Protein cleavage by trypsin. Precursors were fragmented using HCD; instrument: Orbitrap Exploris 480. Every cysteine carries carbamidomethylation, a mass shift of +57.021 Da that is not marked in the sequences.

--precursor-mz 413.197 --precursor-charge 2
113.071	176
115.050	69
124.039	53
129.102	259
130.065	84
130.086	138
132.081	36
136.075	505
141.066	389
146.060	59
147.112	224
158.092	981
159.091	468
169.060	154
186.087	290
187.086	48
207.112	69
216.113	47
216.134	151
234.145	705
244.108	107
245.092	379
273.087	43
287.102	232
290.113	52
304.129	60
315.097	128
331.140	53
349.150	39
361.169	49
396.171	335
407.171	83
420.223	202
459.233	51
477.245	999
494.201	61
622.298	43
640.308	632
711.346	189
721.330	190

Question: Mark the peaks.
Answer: 147.11 (y1 +K), 234.15 (y2 +S), 420.22 (y3 +W), 477.25 (y4 +G), 640.31 (y5 +Y), 711.35 (y6 +A), 186.09 (b2 +NA), 349.15 (b3 +Y), 129.10 (y1-H2O), 130.09 (y1-NH3), 216.13 (y2-H2O), 459.23 (y4-H2O), 622.30 (y5-H2O), 169.06 (b2-NH3), 331.14 (b3-H2O), 158.09 (a2), 216.11 (GW-CO internal), 244.11 (GW internal), 407.17 (YGW internal), 494.20 (YGWS internal), 136.08 (imm Y), 159.09 (imm W)

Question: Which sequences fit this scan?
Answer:
1. NAYGWSK, probability 99%

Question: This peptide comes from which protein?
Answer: Allergen Gly m Bd 28K (Q9AVK8, Glycine max), residues 291 to 297 (shared; other genes: 4).

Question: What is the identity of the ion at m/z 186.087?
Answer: Ion b2 is the peak at m/z 186.087: the first 2 residues (NA), charge 1+.